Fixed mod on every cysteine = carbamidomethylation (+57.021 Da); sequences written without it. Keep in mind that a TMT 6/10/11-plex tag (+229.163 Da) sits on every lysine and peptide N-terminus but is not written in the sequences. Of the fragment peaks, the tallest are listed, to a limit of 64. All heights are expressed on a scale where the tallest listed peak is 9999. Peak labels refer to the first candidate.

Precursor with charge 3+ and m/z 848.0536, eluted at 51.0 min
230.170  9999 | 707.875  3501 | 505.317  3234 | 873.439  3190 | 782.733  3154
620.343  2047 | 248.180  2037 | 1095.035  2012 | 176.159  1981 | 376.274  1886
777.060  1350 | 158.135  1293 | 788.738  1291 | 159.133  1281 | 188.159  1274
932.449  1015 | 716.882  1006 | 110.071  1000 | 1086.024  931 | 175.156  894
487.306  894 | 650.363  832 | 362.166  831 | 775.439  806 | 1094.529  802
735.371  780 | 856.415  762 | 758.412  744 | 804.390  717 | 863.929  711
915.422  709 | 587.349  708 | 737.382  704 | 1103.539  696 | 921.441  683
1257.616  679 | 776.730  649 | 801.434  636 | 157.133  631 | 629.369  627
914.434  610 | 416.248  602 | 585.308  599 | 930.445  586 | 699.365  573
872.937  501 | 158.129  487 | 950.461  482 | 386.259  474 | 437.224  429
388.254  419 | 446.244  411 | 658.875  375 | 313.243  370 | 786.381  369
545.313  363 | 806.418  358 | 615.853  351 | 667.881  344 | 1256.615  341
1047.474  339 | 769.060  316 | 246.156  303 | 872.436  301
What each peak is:
376.274,y1
505.317,y2
620.343,y3
735.371,y4
416.248,b1
629.369,b3
758.412,b4
873.439,b5
437.224,b5^2
615.853,b6^2
487.306,y2-H2O
804.390,y5-H3PO4
932.449,y6-H3PO4
1047.474,y7-H3PO4
856.415,b5-NH3
650.363,b7-H3PO4^2
707.875,b8-H3PO4^2
388.254,a1
230.170,cleaved tag
ID: WGREDKS[Phospho]DQS[Phospho]DDEK
Probability: 0.99
Mods: phosphorylation on S7 and phosphorylation on S10
Formula: C92[13C]12H165N24[15N]3O42P2
Calculated mass: 2541.1394 Da
Matched intensity: 47%
Bond coverage: 9 of 13
Source protein: RNA polymerase-associated protein LEO1 (LEO1, Q8WVC0)
Protein positions: 145-158
Neutral mass: 2541.139 Da
Order not shown by the fragments: G2-R3, S7-S10

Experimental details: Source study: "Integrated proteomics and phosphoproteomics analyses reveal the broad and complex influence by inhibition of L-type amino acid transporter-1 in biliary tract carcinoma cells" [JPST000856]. The sample derives from Homo sapiens. Protease: trypsin. Mass spectrometer: Q Exactive.